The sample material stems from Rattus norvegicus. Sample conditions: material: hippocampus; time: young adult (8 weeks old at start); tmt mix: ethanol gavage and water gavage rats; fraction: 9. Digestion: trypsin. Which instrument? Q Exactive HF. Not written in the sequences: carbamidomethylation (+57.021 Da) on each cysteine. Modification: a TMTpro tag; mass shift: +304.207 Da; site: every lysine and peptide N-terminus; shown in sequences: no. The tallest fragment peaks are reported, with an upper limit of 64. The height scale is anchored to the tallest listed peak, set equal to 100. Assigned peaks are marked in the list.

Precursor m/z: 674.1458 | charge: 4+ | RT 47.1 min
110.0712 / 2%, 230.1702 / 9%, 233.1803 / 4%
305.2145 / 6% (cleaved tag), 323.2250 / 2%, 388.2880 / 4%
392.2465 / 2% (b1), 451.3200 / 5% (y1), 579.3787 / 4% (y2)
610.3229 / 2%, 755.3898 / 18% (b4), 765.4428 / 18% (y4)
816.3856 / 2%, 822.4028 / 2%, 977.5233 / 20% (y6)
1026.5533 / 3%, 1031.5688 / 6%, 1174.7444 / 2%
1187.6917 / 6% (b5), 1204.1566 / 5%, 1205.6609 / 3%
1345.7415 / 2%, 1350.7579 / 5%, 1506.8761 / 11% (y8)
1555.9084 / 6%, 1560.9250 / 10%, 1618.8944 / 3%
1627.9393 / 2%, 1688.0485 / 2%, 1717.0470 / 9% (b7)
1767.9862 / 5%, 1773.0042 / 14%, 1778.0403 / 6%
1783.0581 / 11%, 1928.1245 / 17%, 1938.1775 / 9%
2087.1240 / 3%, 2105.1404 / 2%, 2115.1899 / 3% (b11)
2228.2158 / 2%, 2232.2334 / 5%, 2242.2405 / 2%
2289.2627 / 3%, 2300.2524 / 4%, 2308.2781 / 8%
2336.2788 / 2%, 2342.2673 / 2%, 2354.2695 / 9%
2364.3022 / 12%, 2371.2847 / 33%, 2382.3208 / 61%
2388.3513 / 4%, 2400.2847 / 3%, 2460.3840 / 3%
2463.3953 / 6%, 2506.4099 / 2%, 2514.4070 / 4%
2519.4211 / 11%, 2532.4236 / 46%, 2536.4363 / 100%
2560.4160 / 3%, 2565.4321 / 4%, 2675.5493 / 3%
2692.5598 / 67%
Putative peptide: STFDKPKPDGEQK, probability 90%
Modifications: only the fixed ones; Calculated mass: 2692.5542 Da; Precursor error: -0.0 ppm; Matched intensity: 16%; Bonds covered: 7 of 12; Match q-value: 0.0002; Protein match: Neurabin-1 (Ppp1r9a, O35867); Protein positions: 32-44; Organism: Rattus norvegicus; Precursor neutral mass: 2692.554 Da